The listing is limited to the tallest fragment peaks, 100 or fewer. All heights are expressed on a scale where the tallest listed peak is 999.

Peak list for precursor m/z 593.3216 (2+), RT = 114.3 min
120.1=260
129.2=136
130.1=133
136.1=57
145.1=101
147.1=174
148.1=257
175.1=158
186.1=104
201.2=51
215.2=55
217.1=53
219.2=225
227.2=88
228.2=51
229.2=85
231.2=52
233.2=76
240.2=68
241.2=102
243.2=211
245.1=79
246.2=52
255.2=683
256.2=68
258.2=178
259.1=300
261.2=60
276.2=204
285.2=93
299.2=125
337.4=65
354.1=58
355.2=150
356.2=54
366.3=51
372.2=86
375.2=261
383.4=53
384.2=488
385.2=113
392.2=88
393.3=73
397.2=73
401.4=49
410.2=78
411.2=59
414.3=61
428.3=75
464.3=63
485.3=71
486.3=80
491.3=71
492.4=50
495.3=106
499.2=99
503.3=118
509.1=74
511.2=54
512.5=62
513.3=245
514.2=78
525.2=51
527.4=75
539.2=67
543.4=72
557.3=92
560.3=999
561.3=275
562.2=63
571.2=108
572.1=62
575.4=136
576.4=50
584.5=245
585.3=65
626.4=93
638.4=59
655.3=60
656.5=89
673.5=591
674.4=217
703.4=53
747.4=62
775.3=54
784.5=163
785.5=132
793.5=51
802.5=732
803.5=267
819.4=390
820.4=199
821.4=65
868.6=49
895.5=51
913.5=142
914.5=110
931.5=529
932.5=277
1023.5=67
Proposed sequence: [Formyl]-LLEELGQVEK
Certainty: 0.85
Modified residues: formylation on the N-terminus
Calculated monoisotopic mass: 1184.6289 Da
Mass error: -0.2 ppm
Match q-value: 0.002
Order not fixed by the main ion series: L1-L2
Peak labels: [(129.2, "y1-H2O"), (147.1, "y1"), (227.2, "a2"), (255.2, "b2"), (258.2, "y2-H2O"), (259.1, "y2-NH3"), (276.2, "y2"), (366.3, "b3-H2O"), (375.2, "y3"), (384.2, "b3"), (385.2, "b3 isotope"), (486.3, "y4-NH3"), (495.3, "b4-H2O"), (503.3, "y4"), (513.3, "b4"), (514.2, "b4 isotope"), (543.4, "y5-NH3"), (560.3, "y5"), (561.3, "y5 isotope"), (584.5, "p-H2O 2+"), (626.4, "b5"), (673.5, "y6"), (674.4, "y6 isotope"), (784.5, "y7-H2O"), (793.5, "b7-H2O"), (802.5, "y7"), (803.5, "y7 isotope"), (913.5, "y8-H2O"), (931.5, "y8"), (932.5, "y8 isotope")]

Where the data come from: Cleavage enzyme: trypsin. Tandem mass spectra were obtained on Orbitrap Fusion by means of HCD fragmentation. Expect fragment mass errors of up to 0.5 m/z.